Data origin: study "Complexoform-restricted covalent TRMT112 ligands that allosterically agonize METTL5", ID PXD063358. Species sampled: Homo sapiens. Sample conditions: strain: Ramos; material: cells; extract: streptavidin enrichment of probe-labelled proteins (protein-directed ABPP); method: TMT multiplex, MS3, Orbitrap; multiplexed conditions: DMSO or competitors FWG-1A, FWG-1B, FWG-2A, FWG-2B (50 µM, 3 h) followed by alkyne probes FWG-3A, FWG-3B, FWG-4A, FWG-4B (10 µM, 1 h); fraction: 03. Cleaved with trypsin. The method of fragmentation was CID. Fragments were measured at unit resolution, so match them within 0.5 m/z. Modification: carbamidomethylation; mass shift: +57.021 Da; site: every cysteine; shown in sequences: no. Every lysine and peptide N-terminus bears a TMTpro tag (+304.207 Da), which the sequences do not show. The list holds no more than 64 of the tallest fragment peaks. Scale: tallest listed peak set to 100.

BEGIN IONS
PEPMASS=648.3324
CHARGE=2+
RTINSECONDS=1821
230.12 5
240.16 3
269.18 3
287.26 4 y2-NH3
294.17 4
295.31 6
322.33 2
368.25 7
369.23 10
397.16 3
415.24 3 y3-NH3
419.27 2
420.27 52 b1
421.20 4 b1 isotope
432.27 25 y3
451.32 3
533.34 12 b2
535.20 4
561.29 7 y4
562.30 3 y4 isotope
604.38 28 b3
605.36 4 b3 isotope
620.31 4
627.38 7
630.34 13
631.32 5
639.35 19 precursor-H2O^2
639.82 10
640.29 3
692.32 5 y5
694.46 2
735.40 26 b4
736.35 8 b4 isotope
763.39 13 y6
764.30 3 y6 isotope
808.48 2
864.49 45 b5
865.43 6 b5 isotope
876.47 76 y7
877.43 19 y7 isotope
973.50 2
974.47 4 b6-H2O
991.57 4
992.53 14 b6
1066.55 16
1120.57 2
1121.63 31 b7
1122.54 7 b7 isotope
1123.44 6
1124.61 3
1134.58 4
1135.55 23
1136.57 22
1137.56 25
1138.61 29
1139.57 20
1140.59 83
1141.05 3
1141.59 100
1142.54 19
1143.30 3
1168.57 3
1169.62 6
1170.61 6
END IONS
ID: DIAMEQER
ID confidence: confident
Alternative assignments: none in contention
Modified residues: only the fixed ones
Calculated mass: 1294.6512 Da
Error: -0.7 ppm
Protein match: Protein-tyrosine kinase 2-beta (PTK2B, Q14289)
Species: Homo sapiens
Observed mass: 1294.650 Da